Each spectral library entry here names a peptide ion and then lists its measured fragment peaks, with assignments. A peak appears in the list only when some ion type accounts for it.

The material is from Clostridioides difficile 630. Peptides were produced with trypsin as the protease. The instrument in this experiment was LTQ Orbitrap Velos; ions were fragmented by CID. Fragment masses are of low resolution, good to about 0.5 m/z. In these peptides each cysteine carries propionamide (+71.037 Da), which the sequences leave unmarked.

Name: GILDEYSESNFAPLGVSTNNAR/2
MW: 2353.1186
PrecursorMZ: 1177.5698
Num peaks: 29
662.4 32 y(6)
761.3 8 y(7)
818.4 14 y(8)
819.5 6 y(8) iso1
889.5 6 b(8)-18
994.6 4 b(9)
1028.6 100 y(10)
1029.6 74 y(10) iso1
1081.8 3 y(11)-18
1099.6 39 y(11)
1100.6 27 y(11) iso1
1108.6 5 b(10)
1238.6 6 b(11)-17
1239.6 4 b(11)-17 iso1
1246.8 10 y(12)
1255.8 9 b(11)
1308.6 12 b(12)-18
1309.7 14 b(12)-17
1310.7 13 b(12)-17 iso1
1326.6 29 b(12)
1327.8 15 b(12) iso1
1360.9 4 y(13)
1447.9 12 y(14)
1448.9 11 y(14) iso1
1519.8 5 b(14)-17
1663.9 6 y(16)
1675.9 5 b(16)-17
1692.9 13 b(16)
1693.8 16 b(16) iso1
Conf.: high, 99%

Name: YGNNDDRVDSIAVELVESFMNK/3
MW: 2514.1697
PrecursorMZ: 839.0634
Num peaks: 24
539.3 26 y(4)
626.4 39 y(5)
627.4 11 y(5) iso1
661.1 17 b(12)^2+
710.7 19 b(13)^2+
734.1 8 y(13)^2+
755.4 55 y(6)
756.5 15 y(6) iso1
774.8 39 b(14)^2+
817.4 19 b(7)-18
822.6 36 b(15)-18^2+
854.5 44 y(7)
855.5 12 y(7) iso1
881.3 46 b(16)^2+
945.7 100 b(17)^2+
967.6 22 y(8)
968.8 12 y(8) iso1
989.3 68 b(18)^2+
1062.8 28 b(19)^2+
1096.6 30 y(9)
1097.7 14 y(9) iso1
1128.4 50 b(20)^2+
1195.7 11 y(10)
1249.6 11 b(11)
Conf.: high, 99%

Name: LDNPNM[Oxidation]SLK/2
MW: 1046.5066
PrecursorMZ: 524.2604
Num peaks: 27
201.1 6 a(2)
229.1 22 b(2)
260.2 2 y(2)
315.2 2 a(3)
325.2 3 b(3)-18
343.2 18 b(3)
347.3 7 y(3)
353.3 13 y(6)^2+
410.3 98 y(7)^2+
467.8 12 y(8)^2+
477.3 3 y(4)-17
494.4 4 y(4)
515.5 85 precursor-18^2+
608.4 7 y(5)
609.4 2 y(5) iso1
701.4 5 b(6)
705.4 100 y(6)
706.4 24 y(6) iso1
802.4 3 y(7)-17
819.4 69 y(7)
820.4 19 y(7) iso1
883.4 3 b(8)-18
884.4 4 b(8)-17
901.5 8 b(8)
902.5 3 b(8) iso1
934.5 11 y(8)
935.5 4 y(8) iso1
Conf.: high, 99%